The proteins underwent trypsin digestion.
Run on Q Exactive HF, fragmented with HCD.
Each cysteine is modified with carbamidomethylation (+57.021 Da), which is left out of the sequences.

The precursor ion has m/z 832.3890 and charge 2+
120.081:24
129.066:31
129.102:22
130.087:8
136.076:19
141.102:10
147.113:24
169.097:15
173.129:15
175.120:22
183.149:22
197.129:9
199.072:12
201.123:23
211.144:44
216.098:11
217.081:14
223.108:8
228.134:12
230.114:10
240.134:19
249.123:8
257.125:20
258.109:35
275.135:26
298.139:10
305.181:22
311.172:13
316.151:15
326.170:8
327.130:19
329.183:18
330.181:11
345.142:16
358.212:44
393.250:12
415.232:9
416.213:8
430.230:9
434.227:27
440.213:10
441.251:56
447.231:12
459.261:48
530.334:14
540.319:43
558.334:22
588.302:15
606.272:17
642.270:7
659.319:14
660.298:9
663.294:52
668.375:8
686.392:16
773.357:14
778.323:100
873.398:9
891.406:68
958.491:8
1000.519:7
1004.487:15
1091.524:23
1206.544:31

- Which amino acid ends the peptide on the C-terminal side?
  Lysine, K.

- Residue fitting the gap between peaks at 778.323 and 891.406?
  A residue mass of 113.084, that of leucine or isoleucine (L/I), matches the observed gap of 113.083.

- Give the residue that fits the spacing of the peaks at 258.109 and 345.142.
  Gap: 87.033 | Match: serine (S) | Residue mass: 87.032

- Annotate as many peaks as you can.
  - y_1 +K, 147.113
- y_3 +GT, 305.181
- y_4 +E, 434.227
- y_6 +GD, 606.272
- y_7 +G, 663.294
- y_8 +N(deam), 778.323
- y_9 +I, 891.406
- y_10 +I, 1004.487
- y_11 +S, 1091.524
- y_12 +D, 1206.544
- b_2 +GA, 129.066
- b_3 +E, 258.109
- b_4 +S, 345.142
- y_1-H2O, 129.102
- y_1-NH3, 130.087
- y_4-H2O, 416.213
- y_9-H2O, 873.398
- b_4-H2O, 327.130
- b_5-H2O, 440.213
- b_7-H2O, 642.270
- a_3, 230.114
- internal SL-CO, 173.129
- internal ES-H2O, 199.072
- internal SL, 201.123
- internal ES, 217.081
- internal SLD-H2O, 298.139
- internal SLD, 316.151

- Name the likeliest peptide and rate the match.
  GAESLDSIIN(deam)GGDEGTK
Chance of being right: 99%

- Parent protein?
  Protein vem-1 (vem-1, Q7YZW5, Caenorhabditis elegans), residues 164 to 180.

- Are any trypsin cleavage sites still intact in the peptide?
  No missed cleavages.

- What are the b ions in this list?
  b2, b3 and b4.